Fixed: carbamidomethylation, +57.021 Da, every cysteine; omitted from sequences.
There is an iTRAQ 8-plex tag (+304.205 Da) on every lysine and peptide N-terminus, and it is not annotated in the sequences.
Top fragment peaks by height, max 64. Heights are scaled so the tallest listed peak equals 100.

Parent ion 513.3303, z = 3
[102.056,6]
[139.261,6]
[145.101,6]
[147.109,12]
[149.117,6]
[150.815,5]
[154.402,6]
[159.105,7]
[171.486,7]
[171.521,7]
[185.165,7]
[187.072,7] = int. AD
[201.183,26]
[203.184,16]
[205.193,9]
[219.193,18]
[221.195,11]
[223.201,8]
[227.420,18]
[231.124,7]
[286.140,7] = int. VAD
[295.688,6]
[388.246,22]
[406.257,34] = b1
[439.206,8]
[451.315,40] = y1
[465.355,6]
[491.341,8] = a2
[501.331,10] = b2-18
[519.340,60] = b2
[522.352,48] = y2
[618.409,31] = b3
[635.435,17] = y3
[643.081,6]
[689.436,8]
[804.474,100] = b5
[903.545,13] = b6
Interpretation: TIVADVLAK
Estimated probability: 99%
Formula: C56[13C]14H124N16[15N]2O19
Monoisotopic mass: 1536.9701 Da
Share of listed intensity explained: 60%
Backbone bonds with an ion: 7 of 8
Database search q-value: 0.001
Precursor neutral mass: 1536.969 Da
Stretches of unproven order: A4-D5

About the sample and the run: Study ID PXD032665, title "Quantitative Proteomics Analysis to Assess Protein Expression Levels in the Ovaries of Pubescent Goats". The sample analysed here came from Capra hircus. The sample: strain: Anhui white goat; material: ovary; itraq mix: prepubertal and pubertal ovaries. Proteolytic enzyme: trypsin. Source instrument: Q Exactive HF.